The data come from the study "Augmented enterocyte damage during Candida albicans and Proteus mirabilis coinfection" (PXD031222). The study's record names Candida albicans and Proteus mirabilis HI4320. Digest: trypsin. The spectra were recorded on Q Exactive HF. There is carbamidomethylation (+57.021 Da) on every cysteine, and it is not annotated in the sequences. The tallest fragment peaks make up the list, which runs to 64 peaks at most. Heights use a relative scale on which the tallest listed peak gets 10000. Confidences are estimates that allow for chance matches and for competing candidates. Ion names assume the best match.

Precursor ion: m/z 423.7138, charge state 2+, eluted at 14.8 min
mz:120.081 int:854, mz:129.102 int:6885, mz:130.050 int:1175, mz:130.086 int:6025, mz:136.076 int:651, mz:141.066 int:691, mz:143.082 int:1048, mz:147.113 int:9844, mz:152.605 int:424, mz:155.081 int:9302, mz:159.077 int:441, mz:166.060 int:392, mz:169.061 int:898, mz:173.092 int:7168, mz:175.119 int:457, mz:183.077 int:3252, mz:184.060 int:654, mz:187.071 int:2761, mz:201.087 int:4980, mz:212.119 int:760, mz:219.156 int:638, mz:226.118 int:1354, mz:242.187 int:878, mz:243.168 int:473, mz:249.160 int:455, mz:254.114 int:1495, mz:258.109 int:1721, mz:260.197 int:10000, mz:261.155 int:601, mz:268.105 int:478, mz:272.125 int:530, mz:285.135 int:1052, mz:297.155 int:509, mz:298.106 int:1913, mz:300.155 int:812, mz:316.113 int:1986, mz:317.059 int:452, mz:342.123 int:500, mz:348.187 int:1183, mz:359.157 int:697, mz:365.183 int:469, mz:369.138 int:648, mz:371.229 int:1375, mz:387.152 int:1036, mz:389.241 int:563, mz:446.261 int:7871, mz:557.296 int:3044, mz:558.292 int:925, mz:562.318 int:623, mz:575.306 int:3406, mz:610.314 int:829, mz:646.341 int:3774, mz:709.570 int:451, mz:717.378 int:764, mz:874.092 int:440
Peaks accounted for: {"129.102": "y1-H2O", "130.086": "y1-NH3", "143.082": "AA internal", "147.113": "y1", "159.077": "EG-CO internal", "169.061": "EG-H2O internal", "173.092": "a2", "183.077": "b2-H2O", "187.071": "EG internal", "201.087": "b2", "242.187": "y2-H2O", "243.168": "y2-NH3", "254.114": "b3-H2O", "258.109": "AEG internal", "260.197": "y2", "272.125": "b3", "298.106": "EGE-H2O internal", "300.155": "GEL internal", "316.113": "EGE internal", "371.229": "y3-H2O", "387.152": "AEGE internal", "389.241": "y3", "446.261": "y4", "557.296": "y5-H2O", "575.306": "y5", "646.341": "y6", "717.378": "y7"}
First choice: EAAEGELK 0.99
Modifications: none
Chemical formula: C35H59N9O15
Intensity explained: 75%
Taxon: Proteus mirabilis